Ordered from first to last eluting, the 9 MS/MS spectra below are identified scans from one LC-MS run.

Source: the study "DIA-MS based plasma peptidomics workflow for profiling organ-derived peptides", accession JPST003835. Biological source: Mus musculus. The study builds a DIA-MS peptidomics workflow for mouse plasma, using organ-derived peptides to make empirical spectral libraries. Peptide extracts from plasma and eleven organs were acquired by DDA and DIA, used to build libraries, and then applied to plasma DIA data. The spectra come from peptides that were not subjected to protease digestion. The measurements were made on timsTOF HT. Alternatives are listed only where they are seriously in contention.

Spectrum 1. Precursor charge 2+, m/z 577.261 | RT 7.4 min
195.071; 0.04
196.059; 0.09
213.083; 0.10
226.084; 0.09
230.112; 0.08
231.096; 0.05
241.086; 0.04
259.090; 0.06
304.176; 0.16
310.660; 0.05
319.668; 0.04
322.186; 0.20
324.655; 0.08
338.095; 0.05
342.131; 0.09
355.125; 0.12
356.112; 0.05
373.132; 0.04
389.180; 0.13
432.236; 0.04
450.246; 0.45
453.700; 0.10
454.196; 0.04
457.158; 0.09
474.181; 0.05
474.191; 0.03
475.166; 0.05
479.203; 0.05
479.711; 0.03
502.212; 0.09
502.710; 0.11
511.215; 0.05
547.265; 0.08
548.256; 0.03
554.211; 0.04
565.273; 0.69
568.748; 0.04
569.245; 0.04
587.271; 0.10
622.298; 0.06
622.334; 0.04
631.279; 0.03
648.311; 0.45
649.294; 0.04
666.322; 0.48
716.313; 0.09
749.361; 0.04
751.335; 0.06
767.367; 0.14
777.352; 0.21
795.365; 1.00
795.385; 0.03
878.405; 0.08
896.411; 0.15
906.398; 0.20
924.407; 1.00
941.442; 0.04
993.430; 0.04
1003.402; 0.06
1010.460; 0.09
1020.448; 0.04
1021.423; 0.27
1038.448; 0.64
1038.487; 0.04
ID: HALQDTEENP 99%
Calculated monoisotopic mass: 1152.5047 Da
Intensity explained: 78%
Protein: Pro-glucagon (Gcg, P55095)
Taxon: Mus musculus
Residues the ladder does not order: H1-L3
Assignments: 230.112 is y2, 322.186 is b3, 450.246 is b4, 565.273 is b5, 666.322 is b6, 795.365 is b7, 924.407 is b8, 1038.448 is b9, 342.131 is y3-NH3, 304.176 is b3-H2O, 432.236 is b4-H2O, 547.265 is b5-H2O, 648.311 is b6-H2O, 649.294 is b6-NH3, 324.655 is b6-H2O++, 777.352 is b7-H2O, 389.180 is b7-H2O++, 906.398 is b8-H2O, 453.700 is b8-H2O++, 454.196 is b8-NH3++, 1020.448 is b9-H2O, 1021.423 is b9-NH3, 511.215 is b9-NH3++, 767.367 is a7, 896.411 is a8, 1010.460 is a9, 568.748 is prec-NH3++, 231.096 is int(TE), 474.181 is int(QDTE), 475.166 is int(DTEE), 569.245 is prec-NH3++ M+1

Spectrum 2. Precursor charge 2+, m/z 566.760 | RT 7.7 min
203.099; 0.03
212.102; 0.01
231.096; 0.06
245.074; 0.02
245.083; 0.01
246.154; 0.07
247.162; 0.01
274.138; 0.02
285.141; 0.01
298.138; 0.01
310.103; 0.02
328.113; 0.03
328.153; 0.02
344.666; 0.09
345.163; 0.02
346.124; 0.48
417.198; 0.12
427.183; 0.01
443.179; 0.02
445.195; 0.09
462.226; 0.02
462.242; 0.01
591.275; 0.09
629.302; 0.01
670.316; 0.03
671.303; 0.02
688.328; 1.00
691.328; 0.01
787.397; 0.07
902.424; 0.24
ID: TEDVPETDAR 99%
Calculated monoisotopic mass: 1131.5044 Da
Intensity explained: 94%
Protein: Chymotrypsin-like elastase family member 1 (Cela1, Q91X79)
Taxon: Mus musculus
Residues the ladder does not order: T1-E2, T7-D8, A9-R10
Assignments: 246.154 is y2, 462.226 is y4, 591.275 is y5, 688.328 is y6, 344.666 is y6++, 787.397 is y7, 902.424 is y8, 231.096 is b2, 346.124 is b3, 445.195 is b4, 670.316 is y6-H2O, 671.303 is y6-NH3, 328.113 is b3-H2O, 427.183 is b4-H2O, 203.099 is a2, 417.198 is a4, 328.153 is int(PET), 443.179 is int(PETD)

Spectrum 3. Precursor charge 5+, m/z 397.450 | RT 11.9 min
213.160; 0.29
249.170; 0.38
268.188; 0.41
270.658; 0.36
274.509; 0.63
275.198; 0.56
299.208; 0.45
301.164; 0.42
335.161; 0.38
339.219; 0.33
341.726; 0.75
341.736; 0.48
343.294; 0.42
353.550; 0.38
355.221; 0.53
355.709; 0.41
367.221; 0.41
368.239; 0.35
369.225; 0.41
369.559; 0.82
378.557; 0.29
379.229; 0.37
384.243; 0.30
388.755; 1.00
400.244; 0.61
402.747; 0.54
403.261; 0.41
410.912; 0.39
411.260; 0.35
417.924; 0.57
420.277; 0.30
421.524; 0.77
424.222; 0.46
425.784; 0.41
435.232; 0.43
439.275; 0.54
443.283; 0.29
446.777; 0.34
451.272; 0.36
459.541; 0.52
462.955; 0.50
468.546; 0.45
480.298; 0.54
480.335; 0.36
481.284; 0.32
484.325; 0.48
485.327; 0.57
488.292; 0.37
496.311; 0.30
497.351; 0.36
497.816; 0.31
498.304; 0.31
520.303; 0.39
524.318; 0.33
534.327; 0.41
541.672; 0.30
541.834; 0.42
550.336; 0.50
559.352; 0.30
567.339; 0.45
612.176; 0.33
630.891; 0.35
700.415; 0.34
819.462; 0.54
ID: ARRIAPRPASGPIRPIVR 90%
Calculated monoisotopic mass: 1982.2126 Da
Intensity explained: 23%
Protein: Large ribosomal subunit protein eL13 (Rpl13, P47963)
Taxon: Mus musculus
Residues the ladder does not order: A1-R3, A5-R7, P8-A9, S10-G11, I13-R14, P15-R18
Assignments: 484.325 is y4, 425.784 is y7++, 497.816 is y9++, 496.311 is y14+++, 384.243 is b3, 249.170 is b4++, 411.260 is b7++, 274.509 is b7+++, 567.339 is b11++, 378.557 is b11+++, 410.912 is b12+++, 524.318 is y10-H2O++, 367.221 is b3-NH3, 480.298 is b4-NH3, 402.747 is b7-NH3++, 451.272 is b8-NH3++

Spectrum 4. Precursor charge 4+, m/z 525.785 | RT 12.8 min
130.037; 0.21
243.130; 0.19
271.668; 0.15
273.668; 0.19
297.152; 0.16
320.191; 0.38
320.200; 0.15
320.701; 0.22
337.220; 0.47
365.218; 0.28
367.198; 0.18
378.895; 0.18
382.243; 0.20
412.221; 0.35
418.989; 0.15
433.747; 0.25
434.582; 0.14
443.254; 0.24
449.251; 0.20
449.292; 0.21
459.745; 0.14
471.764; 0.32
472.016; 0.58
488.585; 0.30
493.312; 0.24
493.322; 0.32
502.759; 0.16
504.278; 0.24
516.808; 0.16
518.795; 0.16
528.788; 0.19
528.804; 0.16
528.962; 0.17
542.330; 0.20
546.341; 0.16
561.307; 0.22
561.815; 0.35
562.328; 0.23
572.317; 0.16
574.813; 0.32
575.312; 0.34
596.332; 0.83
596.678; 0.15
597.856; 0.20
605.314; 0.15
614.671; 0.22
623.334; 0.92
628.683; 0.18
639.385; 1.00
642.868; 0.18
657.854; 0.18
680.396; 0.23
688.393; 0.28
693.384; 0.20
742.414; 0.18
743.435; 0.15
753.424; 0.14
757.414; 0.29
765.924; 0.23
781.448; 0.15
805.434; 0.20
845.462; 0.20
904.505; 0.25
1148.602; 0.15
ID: (+42.01)-SSPPEGKLETKAGHPPAVKAG 90%
Calculated monoisotopic mass: 2099.1011 Da
Intensity explained: 40%
Protein: Death-associated protein 1 (Dap, Q91XC8)
Taxon: Mus musculus
Residues the ladder does not order: S1-S2, E5-K7, L8-T10, A12-H14, P16-G21
Assignments: 542.330 is y6, 271.668 is y6++, 639.385 is y7, 320.191 is y7++, 904.505 is y10, 516.808 is y11++, 688.393 is y14++, 845.462 is y17++, 596.332 is y18+++, 628.683 is y19+++, 471.764 is y19++++, 623.334 is y13-NH3++, 743.435 is y15-H2O++, 365.218 is int(PPAV), 412.221 is int(PEGK), 493.312 is int(PPAVK), 472.016 is y19++++ M+1

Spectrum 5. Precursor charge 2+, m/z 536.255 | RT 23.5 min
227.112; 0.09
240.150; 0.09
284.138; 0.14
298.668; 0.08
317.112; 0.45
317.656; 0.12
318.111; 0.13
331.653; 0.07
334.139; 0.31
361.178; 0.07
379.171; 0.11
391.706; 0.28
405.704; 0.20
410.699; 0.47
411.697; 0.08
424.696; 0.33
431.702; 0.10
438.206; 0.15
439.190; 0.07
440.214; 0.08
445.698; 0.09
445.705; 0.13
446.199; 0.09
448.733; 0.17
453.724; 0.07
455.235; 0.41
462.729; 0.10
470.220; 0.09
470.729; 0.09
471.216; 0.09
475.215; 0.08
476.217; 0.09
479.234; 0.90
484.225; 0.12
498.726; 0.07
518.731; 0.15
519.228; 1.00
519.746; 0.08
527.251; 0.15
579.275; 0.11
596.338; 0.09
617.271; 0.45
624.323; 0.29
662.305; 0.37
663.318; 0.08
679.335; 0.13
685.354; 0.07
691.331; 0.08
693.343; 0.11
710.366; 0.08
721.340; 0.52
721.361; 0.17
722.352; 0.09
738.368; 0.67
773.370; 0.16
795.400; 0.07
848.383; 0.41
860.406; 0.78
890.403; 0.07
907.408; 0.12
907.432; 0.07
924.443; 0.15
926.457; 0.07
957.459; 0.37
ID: NPSRPWWE 99%
Calculated monoisotopic mass: 1070.4934 Da
Intensity explained: 45%
Residues the ladder does not order: P5-W6
Assignments: 334.139 is y2, 617.271 is y4, 773.370 is y5, 860.406 is y6, 957.459 is y7, 479.234 is y7++, 455.235 is b4, 738.368 is b6, 924.443 is b7, 462.729 is b7++, 470.220 is y7-H2O++, 438.206 is b4-NH3, 721.340 is b6-NH3, 361.178 is b6-NH3++, 907.432 is b7-NH3, 453.724 is b7-H2O++, 527.251 is prec-H2O++, 284.138 is int(PW), 624.323 is int(PSRPW)

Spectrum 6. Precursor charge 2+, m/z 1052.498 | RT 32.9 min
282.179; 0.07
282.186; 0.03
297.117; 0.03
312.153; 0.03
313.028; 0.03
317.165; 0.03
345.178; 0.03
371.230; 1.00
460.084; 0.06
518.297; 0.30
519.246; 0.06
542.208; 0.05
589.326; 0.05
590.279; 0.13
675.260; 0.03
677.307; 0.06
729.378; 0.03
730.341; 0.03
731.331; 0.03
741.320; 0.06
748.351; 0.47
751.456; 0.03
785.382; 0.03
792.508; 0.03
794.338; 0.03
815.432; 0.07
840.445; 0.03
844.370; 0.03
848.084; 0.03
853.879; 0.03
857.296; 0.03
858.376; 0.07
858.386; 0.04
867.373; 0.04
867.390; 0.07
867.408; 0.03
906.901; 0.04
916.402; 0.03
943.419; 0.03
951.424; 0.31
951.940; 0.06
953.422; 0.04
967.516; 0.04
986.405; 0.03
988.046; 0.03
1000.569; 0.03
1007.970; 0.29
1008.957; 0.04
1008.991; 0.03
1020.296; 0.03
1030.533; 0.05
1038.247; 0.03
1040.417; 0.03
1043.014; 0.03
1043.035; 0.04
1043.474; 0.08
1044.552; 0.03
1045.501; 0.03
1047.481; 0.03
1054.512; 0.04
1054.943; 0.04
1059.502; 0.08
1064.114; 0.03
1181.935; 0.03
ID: TDKSSASAPDVDDPEAFPALA 99%
Calculated monoisotopic mass: 2102.9644 Da
Intensity explained: 68%
Protein: SERPINE1 mRNA-binding protein 1 (Serbp1, Q9CY58)
Taxon: Mus musculus
Residues the ladder does not order: T1-K3, P9-V11, P14-E15, P18-A19
Assignments: 371.230 is y4, 518.297 is y5, 589.326 is y6, 815.432 is y8, 1045.501 is y10, 345.178 is b3, 519.246 is b5, 590.279 is b6, 677.307 is b7, 748.351 is b8, 1059.502 is b11, 867.373 is b17++, 951.424 is b19++, 1007.970 is b20++, 730.341 is b8-H2O, 731.331 is b8-NH3, 858.376 is b17-H2O++, 906.901 is b18-H2O++, 1043.474 is prec-H2O++, 542.208 is int(PDVDD)

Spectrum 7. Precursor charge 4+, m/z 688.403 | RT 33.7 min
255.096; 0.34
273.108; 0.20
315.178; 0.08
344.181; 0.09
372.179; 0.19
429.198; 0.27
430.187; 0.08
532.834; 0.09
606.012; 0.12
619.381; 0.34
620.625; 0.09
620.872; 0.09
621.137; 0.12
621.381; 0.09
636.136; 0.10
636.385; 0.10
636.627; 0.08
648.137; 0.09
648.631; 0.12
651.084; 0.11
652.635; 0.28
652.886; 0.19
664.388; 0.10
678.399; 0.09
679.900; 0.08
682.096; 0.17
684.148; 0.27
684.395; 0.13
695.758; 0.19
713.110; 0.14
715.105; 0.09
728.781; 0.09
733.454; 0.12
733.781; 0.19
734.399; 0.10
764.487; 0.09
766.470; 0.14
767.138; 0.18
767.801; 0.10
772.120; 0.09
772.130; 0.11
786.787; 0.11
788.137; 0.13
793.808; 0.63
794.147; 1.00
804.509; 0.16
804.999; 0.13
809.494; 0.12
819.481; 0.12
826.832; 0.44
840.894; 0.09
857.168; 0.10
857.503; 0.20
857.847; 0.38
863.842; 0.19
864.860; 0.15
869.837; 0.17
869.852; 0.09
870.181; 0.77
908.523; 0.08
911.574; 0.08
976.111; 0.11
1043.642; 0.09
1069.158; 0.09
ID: (+42.01)-TEVGWWKLTFLRKKKSTPKVLY 90%
Calculated monoisotopic mass: 2749.5683 Da
Intensity explained: 49%
Protein: Proline-rich protein 15-like protein (Prr15l, Q8JZM2)
Taxon: Mus musculus
Residues the ladder does not order: W5-K7, L8-T9, F10-K14, K15-T17, P18-V20
Assignments: 619.381 is y5, 804.509 is y13++, 911.574 is y15++, 793.808 is y19+++, 826.832 is y20+++, 869.837 is y21+++, 652.635 is y21++++, 273.108 is b2, 372.179 is b3, 429.198 is b4, 908.523 is b14++, 606.012 is b14+++, 819.481 is b20+++, 857.168 is b21+++, 255.096 is b2-H2O, 344.181 is a3, 684.148 is prec-NH3++++, 430.187 is int(GWW), 652.886 is y21++++ M+1, 684.395 is prec-NH3++++ M+1, 794.147 is y19+++ M+1, 857.503 is b21+++ M+1

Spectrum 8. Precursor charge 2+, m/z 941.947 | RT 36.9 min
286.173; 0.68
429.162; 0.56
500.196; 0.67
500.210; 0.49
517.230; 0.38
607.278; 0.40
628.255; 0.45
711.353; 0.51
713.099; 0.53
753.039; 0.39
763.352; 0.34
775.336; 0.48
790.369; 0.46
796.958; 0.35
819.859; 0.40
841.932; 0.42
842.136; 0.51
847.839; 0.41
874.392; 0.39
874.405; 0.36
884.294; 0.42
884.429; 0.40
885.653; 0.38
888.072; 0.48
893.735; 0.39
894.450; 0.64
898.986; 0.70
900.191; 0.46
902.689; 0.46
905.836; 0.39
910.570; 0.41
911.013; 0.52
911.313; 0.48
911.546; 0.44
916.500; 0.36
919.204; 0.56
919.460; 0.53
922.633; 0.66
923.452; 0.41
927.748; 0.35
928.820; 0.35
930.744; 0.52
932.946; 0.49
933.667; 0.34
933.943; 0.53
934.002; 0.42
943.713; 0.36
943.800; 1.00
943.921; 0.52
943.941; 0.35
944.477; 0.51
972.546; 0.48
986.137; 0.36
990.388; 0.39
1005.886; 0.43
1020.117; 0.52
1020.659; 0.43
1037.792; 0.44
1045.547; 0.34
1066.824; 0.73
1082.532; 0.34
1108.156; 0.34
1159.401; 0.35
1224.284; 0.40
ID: DPTDAQFVDAIHTDAGPI 90%
Calculated monoisotopic mass: 1881.8745 Da
Intensity explained: 18%
Protein: Pancreatic triacylglycerol lipase (Pnlip, Q6P8U6)
Taxon: Mus musculus
Residues the ladder does not order: P2-D4, A10-A15, G16-I18
Assignments: 286.173 is y3, 894.450 is y9, 884.429 is y17++, 429.162 is b4, 500.196 is b5, 628.255 is b6, 775.336 is b7, 874.392 is b8, 790.369 is b15-H2O++, 932.946 is prec-H2O++

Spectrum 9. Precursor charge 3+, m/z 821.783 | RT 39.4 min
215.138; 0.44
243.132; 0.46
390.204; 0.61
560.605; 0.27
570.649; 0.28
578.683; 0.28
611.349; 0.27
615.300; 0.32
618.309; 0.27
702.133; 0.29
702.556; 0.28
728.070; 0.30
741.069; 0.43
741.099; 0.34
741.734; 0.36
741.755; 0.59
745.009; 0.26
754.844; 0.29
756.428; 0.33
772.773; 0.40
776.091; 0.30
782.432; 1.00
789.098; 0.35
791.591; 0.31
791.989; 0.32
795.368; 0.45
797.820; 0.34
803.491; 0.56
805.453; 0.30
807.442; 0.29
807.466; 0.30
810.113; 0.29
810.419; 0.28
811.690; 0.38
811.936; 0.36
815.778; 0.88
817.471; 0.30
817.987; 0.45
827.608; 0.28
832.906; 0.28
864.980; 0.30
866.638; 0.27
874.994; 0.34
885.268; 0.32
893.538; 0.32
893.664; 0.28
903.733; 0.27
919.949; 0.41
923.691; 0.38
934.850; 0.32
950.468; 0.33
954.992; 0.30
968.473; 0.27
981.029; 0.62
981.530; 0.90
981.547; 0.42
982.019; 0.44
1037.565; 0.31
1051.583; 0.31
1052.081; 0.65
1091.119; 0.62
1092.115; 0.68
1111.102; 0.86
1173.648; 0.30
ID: LEFIDVHVKLPRFKIEESYT 90%
Calculated monoisotopic mass: 2462.3209 Da
Intensity explained: 28%
Protein: Leukocyte elastase inhibitor A (Serpinb1a, Q9D154)
Taxon: Mus musculus
Residues the ladder does not order: L1-E2, V6-H7, V8-S18, Y19-T20
Assignments: 805.453 is y13++, 981.029 is y16++, 1037.565 is y17++, 1111.102 is y18++, 741.069 is y18+++, 243.132 is b2, 390.204 is b3, 618.309 is b5, 1091.119 is b18++, 864.980 is y14-H2O++, 215.138 is a2, 815.778 is prec-H2O+++, 981.530 is y16++ M+1